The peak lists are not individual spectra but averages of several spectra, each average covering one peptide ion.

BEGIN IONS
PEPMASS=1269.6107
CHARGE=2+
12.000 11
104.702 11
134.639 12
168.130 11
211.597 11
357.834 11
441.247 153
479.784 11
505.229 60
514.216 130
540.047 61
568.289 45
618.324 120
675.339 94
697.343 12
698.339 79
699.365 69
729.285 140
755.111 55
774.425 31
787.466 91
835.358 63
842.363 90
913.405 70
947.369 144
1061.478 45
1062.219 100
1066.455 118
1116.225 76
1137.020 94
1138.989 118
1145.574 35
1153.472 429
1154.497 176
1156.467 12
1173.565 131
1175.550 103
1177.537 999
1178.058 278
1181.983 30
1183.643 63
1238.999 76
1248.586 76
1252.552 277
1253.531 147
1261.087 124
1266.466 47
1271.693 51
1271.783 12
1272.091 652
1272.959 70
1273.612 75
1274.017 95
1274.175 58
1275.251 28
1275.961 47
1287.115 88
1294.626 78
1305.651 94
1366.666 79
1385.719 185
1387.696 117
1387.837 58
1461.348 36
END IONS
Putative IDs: {"ALPTGQETDFILVSC(+57.02)SGSGIESNR": "highly likely, 90%"}
Mods: carbamidomethylation on C15
Theoretical neutral mass: 2537.2068 Da
Marked peaks: [(505.229, "y(4)"), (568.289, "b(6)"), (618.324, "y(5)"), (675.339, "y(6)"), (697.343, "b(7)"), (913.405, "b(9)"), (1066.455, "y(10)"), (1145.574, "a(11)"), (1153.472, "y(11)"), (1173.565, "b(11)"), (1177.537, "y(22)(2+)"), (1178.058, "y(22)(2+)+i"), (1252.552, "y(12)"), (1261.087, "precursor-NH3(2+)"), (1385.719, "b(13)")]

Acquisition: The material is from Zea mays. The fragmentation method was CID.